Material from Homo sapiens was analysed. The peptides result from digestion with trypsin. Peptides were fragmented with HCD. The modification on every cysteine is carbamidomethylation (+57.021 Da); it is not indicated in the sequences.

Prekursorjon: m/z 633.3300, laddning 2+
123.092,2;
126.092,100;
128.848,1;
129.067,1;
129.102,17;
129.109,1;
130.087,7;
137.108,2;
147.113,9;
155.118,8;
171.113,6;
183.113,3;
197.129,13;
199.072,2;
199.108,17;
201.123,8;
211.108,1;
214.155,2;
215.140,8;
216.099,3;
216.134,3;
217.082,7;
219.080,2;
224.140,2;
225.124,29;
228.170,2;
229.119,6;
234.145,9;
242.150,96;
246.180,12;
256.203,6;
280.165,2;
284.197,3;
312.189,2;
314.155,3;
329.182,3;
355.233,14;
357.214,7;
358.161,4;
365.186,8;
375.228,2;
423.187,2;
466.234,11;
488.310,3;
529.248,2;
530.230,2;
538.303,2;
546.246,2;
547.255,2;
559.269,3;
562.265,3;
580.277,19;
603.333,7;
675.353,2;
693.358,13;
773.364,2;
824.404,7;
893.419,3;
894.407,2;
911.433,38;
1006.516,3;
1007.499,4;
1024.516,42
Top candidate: [Acetyl]-AKLSMINTMSK (80%); alternatively AK[Acetyl]LSMINTMSK (5%)
Too few site-determining ions to place the modification firmly.
Protein match: Endophilin-A1 (SH3GL2, Q99962)
Protein's organism: Homo sapiens
Annotated peaks (first sequence): 129.10 y1-H2O, 130.09 y1-NH3, 147.11 y1, 183.11 int. LS-H2O, 201.12 int. LS, 214.16 a2, 216.10 int. NT, 216.13 y2-H2O, 219.08 int. SM, 224.14 b2-H2O, 225.12 b2-NH3, 234.15 y2, 242.15 b2, 329.18 int. INT, 355.23 b3, 365.19 y3, 466.23 y4, 562.27 y5-H2O, 580.28 y5, 675.35 y6-H2O, 693.36 y6, 824.40 y7, 893.42 y8-H2O, 894.41 y8-NH3, 911.43 y8, 1006.52 y9-H2O, 1007.50 y9-NH3, 1024.52 y9